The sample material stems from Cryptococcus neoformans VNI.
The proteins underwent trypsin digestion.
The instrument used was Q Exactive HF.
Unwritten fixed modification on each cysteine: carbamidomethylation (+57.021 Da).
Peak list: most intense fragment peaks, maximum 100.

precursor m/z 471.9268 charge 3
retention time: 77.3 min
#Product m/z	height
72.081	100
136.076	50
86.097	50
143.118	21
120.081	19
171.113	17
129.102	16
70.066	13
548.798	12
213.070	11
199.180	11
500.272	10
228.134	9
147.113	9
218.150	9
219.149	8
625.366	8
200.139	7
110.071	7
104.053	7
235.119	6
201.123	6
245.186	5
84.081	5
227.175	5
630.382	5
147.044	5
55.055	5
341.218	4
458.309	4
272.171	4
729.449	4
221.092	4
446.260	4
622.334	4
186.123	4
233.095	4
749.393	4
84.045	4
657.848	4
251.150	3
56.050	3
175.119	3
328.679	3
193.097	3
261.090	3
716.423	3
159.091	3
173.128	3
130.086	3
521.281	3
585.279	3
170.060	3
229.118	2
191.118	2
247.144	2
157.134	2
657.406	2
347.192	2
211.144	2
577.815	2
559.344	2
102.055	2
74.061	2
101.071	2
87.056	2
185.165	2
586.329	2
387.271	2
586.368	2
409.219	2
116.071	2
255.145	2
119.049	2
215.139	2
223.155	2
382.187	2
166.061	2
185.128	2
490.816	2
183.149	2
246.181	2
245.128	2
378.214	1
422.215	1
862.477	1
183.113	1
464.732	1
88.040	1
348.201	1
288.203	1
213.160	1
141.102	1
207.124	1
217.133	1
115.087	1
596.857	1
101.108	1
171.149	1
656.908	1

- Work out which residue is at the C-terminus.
  Residue: arginine (R).

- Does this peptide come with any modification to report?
  The answer is no.

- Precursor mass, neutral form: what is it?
  1412.759 Da [(m/z − 1.00728) × 3].

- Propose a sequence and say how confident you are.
  VAFPHLYNSLPR, probability 99%

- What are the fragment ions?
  {"70.07": "P immonium", "72.08": "V immonium", "86.10": "L/I immonium", "87.06": "N immonium", "110.07": "H immonium", "120.08": "F immonium", "136.08": "Y immonium", "143.12": "a2", "171.11": "b2", "173.13": "int. SL-28", "175.12": "y1", "183.11": "int. SL-18", "183.15": "int. LP-28", "201.12": "int. SL", "207.12": "int. PH-28", "211.14": "int. LP", "217.13": "int. FP-28", "223.16": "int. HL-28", "228.13": "y4-17(2+)", "235.12": "int. PH", "245.13": "int. FP", "251.15": "int. HL", "255.15": "y2-17", "272.17": "y2", "348.20": "int. PHL", "382.19": "int. FPH", "500.27": "y8(2+)", "548.80": "y9(2+)", "586.33": "y5", "622.33": "y10(2+)", "657.85": "y11(2+)", "749.39": "y6", "862.48": "y7"}
Likely also present: YGLNHVVALVEAK (3+, m/z 471.60): y1 147.11, y2 218.15, b2 221.09, y3 347.19, y4 446.26, y5 559.34, b5 585.28, y6 630.38, y7 729.45